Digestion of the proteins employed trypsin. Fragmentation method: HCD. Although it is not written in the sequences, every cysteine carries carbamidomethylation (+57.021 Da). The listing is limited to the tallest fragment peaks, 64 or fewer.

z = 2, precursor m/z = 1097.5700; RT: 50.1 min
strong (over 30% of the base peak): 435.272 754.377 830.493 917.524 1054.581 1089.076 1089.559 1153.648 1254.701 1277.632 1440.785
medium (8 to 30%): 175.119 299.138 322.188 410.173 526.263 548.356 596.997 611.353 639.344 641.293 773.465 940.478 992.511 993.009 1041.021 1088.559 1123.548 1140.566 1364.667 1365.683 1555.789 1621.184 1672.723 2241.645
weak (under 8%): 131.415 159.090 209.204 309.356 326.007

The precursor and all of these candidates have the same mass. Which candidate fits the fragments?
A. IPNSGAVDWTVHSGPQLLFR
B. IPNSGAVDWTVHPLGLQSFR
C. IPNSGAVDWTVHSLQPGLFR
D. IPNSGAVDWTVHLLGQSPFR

A, peptide IPNSGAVDWTVHSGPQLLFR.

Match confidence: very high, 99%
Peaks accounted for: imm. W 159.090 | y1 175.119 | internal-PNS 299.138 | y2 322.188 | y3 435.272 | internal-PNSGAV 526.263 | y4 548.356 | a7 611.353 | b7 639.344 | b8 754.377 | y6 773.465 | y7 830.493 | y8 917.524 | y18(2+) 992.511 | y18(2+) isotope 993.009 | y19(2+) 1041.021 | y9 1054.581 | precursor-H2O(2+) 1088.559 | precursor-NH3(2+) 1089.076 | b11-NH3 1123.548 | b11 1140.566 | y10 1153.648 | y11 1254.701 | b12 1277.632 | b13 1364.667 | y12 1440.785 | y13 1555.789